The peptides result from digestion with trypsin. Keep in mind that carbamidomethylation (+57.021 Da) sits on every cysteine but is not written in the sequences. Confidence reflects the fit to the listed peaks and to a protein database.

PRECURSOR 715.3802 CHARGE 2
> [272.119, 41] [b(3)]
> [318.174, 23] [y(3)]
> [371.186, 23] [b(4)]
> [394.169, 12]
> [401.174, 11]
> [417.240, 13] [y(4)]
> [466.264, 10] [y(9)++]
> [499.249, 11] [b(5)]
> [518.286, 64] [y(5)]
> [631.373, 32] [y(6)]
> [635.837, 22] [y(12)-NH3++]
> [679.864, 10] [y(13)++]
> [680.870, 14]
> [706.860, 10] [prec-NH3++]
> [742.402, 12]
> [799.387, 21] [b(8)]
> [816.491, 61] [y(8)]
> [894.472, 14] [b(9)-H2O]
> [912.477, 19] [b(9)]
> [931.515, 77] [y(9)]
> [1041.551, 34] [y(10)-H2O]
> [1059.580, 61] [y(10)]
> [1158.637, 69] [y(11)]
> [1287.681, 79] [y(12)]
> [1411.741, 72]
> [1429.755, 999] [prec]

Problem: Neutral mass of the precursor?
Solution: With 1.00728 as the proton mass, (m/z − 1.00728) × 2 = 1428.746 Da.

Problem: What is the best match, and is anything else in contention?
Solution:
- AAEVQDGKITVNGK (99%)

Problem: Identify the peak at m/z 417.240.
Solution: The peak at m/z 417.240 is y(4): the last 4 residues (VNGK), charge 1+.

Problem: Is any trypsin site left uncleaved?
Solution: 1, namely after K8.

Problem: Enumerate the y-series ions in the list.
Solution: y3, y4, y5, y6, y8, y9, y10, y11, y12 and y13.

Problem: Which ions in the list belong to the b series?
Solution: b3, b4, b5, b8 and b9.